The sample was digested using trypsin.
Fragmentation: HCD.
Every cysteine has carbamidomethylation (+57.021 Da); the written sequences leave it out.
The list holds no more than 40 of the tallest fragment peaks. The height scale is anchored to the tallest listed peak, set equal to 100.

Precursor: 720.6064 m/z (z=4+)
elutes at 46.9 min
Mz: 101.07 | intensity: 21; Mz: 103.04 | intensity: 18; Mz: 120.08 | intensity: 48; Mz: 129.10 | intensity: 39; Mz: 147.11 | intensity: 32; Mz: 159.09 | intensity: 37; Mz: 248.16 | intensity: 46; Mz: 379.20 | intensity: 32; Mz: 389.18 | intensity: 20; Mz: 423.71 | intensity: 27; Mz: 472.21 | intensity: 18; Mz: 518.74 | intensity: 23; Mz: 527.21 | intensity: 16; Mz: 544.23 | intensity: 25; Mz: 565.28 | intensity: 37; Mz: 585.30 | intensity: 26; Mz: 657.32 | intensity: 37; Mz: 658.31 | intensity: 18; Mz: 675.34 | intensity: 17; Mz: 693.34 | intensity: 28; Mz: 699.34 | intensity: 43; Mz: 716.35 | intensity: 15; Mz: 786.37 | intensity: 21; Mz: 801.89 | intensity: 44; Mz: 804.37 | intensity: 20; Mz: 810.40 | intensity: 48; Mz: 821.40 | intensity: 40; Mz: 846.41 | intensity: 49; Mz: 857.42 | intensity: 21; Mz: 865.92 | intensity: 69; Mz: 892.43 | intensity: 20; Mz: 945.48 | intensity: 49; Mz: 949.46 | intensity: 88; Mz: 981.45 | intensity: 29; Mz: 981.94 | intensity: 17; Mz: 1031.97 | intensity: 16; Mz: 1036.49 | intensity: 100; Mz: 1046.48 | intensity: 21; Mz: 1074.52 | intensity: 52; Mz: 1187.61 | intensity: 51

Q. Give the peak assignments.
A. 1036.49 is y9, 949.46 is y8, 865.92 is b15++, 1074.52 is b9, 1187.61 is b10, 846.41 is b7, 945.48 is b8, 120.08 is immonium F, 248.16 is y2, 801.89 is b14++, 699.34 is b6, 821.40 is y6, 129.10 is y1-H2O, 159.09 is immonium W, 565.28 is y4, 147.11 is y1, 379.20 is y3, 693.34 is y5, 423.71 is b7++, 585.30 is b5, 518.74 is y9++, 101.07 is immonium Q, 892.43 is y7, 804.37 is y6-NH3, 472.21 is b4, 716.35 is precursor-NH3++++

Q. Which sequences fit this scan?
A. GREEINFVEIKGDDQLSGAQQWMTK (confident, 99%)

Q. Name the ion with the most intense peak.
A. The m/z 1036.49 peak is y9, meaning the last 9 residues (SGAQQWMTK), charge 1+.

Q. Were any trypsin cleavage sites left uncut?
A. Missed cleavage count: 2; located after R2 and K11.